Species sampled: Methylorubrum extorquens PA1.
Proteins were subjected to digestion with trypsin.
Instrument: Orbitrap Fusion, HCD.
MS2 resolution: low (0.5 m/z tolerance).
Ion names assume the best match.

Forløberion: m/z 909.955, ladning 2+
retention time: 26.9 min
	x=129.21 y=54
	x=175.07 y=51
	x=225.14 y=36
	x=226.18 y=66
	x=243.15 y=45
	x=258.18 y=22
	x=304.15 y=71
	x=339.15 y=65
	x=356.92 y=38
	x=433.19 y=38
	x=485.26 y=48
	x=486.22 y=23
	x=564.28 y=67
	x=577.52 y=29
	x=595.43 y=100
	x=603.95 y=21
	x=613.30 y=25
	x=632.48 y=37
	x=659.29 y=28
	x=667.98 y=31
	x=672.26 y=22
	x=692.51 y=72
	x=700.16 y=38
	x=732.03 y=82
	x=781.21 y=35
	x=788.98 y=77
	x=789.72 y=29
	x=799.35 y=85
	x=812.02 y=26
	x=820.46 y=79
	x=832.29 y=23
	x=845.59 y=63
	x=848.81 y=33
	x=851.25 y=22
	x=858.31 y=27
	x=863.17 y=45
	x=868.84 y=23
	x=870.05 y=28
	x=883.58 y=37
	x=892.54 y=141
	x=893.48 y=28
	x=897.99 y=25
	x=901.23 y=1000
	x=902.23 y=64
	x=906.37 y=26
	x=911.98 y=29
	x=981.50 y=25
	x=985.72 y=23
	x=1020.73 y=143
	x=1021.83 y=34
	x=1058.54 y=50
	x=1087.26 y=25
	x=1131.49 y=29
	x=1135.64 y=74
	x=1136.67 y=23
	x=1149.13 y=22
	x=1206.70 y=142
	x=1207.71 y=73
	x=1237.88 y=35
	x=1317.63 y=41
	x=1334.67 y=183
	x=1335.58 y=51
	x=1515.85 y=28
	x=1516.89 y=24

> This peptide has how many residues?
Its length is 15 residues.

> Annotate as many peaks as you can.
175.07 -> y1 +R, 304.15 -> y2 +E, 433.19 -> y3 +E, 564.28 -> y4 +M, 692.51 -> y5 +Q, 820.46 -> y6 +K, 1020.73 -> y8 +SI, 1135.64 -> y9 +D, 1206.70 -> y10 +A, 603.95 -> y10 2+, 1334.67 -> y11 +Q, 667.98 -> y11 2+, 732.03 -> y12 2+ +K, 788.98 -> y13 2+ +N, 845.59 -> y14 2+ +L, 243.15 -> b2 +EL, 485.26 -> b4 +NK, 613.30 -> b5 +Q, 799.35 -> b7 +AD, 1515.85 -> b13, 1317.63 -> y11-NH3, 225.14 -> b2-H2O, 339.15 -> b3-H2O, 595.43 -> b5-H2O, 981.50 -> b9-H2O, 901.23 -> precursor-H2O 2+, 1021.83 -> y8 13C, 1136.67 -> y9 13C, 1207.71 -> y10 13C, 1335.58 -> y11 13C, 1516.89 -> b13 13C

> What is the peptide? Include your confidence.
ELNKQADSIKQMEER (0.99)

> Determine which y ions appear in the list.
y1, y2, y3, y4, y5, y6, y8, y9, y10, y11, y12, y13 and y14.

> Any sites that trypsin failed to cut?
2 found, after K4 and K10.